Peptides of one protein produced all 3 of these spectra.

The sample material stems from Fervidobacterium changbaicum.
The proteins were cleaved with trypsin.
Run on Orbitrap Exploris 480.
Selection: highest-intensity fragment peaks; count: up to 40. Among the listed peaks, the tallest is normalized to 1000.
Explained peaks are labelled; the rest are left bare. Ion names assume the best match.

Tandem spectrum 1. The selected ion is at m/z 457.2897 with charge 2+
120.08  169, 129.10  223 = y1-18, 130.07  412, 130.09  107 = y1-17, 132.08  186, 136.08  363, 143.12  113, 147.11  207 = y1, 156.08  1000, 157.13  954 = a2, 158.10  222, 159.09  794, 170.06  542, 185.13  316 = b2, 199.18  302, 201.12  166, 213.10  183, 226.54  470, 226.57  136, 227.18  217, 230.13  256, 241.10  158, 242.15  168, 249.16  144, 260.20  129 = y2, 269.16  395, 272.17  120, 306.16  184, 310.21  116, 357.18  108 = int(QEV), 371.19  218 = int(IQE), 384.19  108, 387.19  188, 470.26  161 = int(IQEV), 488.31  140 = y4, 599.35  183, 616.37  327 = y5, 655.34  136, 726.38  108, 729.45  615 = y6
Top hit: ALIQEVLK
Probability correct: 0.99

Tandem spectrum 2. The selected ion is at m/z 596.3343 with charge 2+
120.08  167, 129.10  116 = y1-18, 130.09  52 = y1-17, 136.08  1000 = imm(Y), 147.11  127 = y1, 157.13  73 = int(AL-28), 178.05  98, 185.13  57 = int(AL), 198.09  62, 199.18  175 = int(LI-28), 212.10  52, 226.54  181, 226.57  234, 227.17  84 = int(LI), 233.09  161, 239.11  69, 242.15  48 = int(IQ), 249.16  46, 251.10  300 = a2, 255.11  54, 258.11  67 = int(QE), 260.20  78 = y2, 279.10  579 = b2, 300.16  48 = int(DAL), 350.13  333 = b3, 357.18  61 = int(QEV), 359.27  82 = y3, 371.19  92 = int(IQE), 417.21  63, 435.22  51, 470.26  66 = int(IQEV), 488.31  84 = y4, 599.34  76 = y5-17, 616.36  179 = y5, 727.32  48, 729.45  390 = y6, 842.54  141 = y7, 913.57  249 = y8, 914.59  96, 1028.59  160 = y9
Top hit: YDALIQEVLK
Probability correct: 0.99

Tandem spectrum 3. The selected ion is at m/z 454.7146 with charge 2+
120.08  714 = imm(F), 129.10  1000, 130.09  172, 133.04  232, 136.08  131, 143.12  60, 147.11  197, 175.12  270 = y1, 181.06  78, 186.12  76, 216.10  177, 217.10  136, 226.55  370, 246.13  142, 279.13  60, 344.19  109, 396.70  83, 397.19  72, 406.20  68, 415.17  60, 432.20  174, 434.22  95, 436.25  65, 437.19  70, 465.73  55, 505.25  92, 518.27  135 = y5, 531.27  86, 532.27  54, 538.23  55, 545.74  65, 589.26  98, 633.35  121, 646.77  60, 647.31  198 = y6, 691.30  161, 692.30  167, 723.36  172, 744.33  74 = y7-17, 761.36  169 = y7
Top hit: FNEGNTAR
Probability correct: 0.98

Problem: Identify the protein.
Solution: ABC transporter substrate-binding protein (CBS1_09685, A0ABX5QUI4).

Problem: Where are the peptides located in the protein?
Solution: YDALIQEVLK (383-392), ALIQEVLK (385-392), FNEGNTAR (446-453).

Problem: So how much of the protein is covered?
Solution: 18 of 615 residues, which is 3%.